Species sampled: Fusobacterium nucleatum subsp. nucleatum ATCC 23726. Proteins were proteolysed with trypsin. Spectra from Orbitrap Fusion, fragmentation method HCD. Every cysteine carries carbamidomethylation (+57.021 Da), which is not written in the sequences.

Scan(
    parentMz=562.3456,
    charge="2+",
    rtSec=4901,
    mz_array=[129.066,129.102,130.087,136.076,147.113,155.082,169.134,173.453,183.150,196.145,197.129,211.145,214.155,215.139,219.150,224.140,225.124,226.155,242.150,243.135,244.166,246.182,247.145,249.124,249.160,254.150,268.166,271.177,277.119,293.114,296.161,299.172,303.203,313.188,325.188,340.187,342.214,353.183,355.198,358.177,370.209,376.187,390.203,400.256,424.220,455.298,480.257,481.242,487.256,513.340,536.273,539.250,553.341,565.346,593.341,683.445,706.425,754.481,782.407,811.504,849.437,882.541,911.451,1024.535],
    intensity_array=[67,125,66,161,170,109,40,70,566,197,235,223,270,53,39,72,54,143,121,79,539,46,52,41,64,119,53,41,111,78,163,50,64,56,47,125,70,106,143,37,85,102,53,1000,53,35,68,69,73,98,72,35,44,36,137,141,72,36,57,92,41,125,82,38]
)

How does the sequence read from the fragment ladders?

Precursor m/z = 562.3456, charge = 2+, neutral mass = 1122.677 Da.

y series, C-terminal residue first, counted from water plus a proton (19.018):
y1 147.113: +128.095 = K
y2 246.182: +99.069 = V
y3 303.203: +57.021 = G
y4 400.256: +97.053 = P
y5 513.340: +113.084 = L/I
y7 683.445: +170.105 = a gap that fits A + V, or G + L/I (order open)
y8 754.481: +71.036 = A
y9 811.504: +57.023 = G
y10 882.541: +71.037 = A
What is left from the last y ion to MH+: 241.14 = a gap that fits L/I + Q (order open)

b series from the N-terminal end, starting value H+ (1.007):
b2 242.150: +241.143 = a gap that fits L/I + Q (order open)
b3 313.188: +71.038 = A
b4 370.209: +57.021 = G

Together the steps give [241.143 Da]AGA[170.105 Da]LPGVK, with each open stretch written as its mass. L = Leu or Ile.

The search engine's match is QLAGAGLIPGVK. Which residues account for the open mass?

Gap 241.143 -> QL (241.143)
Gap 170.105 -> GL (170.106)
Whole peptide: calculated 1122.676 Da, measured 1122.677.

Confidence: 0.99
Fragment assignments: 129.07 int AG; 129.10 y1-H2O; 130.09 y1-NH3; 147.11 y1; 155.08 int PG; 183.15 int IP-CO; 211.15 int IP; 214.16 a2; 224.14 b2-H2O; 225.12 b2-NH3; 242.15 b2; 246.18 y2; 254.15 int PGV; 268.17 int IPG; 296.16 b3-NH3; 299.17 int GAGL; 303.20 y3; 313.19 b3; 342.21 a4; 353.18 b4-NH3; 370.21 b4; 400.26 y4; 424.22 b5-NH3; 480.26 b6-H2O; 481.24 b6-NH3; 513.34 y5; 553.34 p-H2O++; 593.34 b7-H2O; 683.45 y7; 706.43 b8-H2O; 754.48 y8; 811.50 y9; 882.54 y10